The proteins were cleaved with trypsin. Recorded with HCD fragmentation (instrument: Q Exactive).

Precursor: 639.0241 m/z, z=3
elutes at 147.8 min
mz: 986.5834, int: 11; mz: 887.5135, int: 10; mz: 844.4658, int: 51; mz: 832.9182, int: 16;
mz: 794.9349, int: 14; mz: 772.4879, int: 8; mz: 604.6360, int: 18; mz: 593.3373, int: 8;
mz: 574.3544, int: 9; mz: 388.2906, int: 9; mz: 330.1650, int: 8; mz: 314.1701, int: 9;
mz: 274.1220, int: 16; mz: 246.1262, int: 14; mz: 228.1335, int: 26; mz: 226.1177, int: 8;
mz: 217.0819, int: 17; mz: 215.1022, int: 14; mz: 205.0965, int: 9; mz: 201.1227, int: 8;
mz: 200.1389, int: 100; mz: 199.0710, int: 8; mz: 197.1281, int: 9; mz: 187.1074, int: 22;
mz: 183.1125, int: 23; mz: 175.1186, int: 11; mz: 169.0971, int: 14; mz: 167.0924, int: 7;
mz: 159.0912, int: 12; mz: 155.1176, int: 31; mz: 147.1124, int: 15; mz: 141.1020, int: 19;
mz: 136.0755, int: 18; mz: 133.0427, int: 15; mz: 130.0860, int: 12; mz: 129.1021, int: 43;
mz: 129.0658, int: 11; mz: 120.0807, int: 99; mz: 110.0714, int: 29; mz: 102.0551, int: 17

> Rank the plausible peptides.
NIVSELC(cam)LVDVVADKLK
Reliability: 99%

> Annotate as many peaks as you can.
m/z 147.1124: y(1) +K
m/z 388.2906: y(3) +KL
m/z 574.3544: y(5) +AD
m/z 772.4879: y(7) +VV
m/z 887.5135: y(8) +D
m/z 986.5834: y(9) +V
m/z 794.9349: y(14)^2+
m/z 844.4658: y(15)^2+ +V
m/z 228.1335: b(2) +NI
m/z 129.1021: y(1)-H2O
m/z 130.0860: y(1)-NH3
m/z 200.1389: a(2)
m/z 314.1701: int VDV
m/z 330.1650: int SEL
m/z 102.0551: Imm-E
m/z 133.0427: Imm-C(cam)